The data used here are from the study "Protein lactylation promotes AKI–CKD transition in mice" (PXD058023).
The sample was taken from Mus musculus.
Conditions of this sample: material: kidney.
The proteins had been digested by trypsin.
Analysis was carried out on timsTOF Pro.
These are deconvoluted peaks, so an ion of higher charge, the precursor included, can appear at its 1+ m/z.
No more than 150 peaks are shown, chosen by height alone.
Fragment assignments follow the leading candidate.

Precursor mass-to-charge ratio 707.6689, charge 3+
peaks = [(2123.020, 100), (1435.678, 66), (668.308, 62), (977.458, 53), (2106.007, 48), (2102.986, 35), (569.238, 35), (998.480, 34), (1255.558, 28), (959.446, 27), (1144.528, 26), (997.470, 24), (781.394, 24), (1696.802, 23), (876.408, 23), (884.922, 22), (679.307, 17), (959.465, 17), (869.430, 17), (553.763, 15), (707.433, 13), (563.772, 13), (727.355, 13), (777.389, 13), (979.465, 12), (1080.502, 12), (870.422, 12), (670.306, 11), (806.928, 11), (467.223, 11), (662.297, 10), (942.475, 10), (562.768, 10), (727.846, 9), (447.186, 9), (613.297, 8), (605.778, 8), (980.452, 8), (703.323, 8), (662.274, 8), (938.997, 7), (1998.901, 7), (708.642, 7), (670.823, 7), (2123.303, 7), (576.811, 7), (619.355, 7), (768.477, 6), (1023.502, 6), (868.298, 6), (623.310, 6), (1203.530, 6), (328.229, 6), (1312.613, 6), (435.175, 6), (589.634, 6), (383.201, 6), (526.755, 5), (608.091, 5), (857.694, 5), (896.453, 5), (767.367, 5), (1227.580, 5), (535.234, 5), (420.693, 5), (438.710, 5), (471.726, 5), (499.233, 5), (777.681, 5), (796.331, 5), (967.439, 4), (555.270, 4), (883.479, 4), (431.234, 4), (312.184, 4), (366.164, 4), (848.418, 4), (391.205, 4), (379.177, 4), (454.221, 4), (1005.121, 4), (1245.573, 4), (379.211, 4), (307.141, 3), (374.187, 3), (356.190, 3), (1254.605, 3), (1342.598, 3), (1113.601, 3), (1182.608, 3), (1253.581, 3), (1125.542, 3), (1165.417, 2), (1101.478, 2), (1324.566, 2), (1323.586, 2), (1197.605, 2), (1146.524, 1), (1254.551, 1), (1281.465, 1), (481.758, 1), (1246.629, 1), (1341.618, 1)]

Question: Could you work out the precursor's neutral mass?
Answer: 2119.985 Da. Working: subtract the proton mass 1.00728 from the m/z, then multiply by 3.

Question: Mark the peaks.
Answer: 307.141 [y2]; 391.205 [y6²⁺]; 438.710 [b7²⁺]; 447.186 [b4]; 454.221 [y3]; 499.233 [y8²⁺]; 553.763 [b9-H2O²⁺]; 562.768 [b9²⁺]; 563.772 [y9-H2O²⁺]; 569.238 [y4]; 662.274 [b6]; 662.297 [b11-NH3²⁺]; 668.308 [y5]; 727.355 [b12²⁺]; 781.394 [y6]; 848.418 [a7]; 876.408 [b7]; 959.446 [b8-H2O]; 977.458 [b8]; 979.465 [y8-H2O]; 980.452 [y8-NH3]; 997.470 [y8]; 1144.528 [y9]; 1227.580 [y10-H2O]; 1245.573 [y10]; 1253.581 [b10]; 1323.586 [b11-NH3]; 1435.678 [b12-H2O]

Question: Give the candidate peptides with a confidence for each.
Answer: TPM(+15.99)TSQK(+86.04)TFESLVDFC(+57.02)K
Confidence: 90%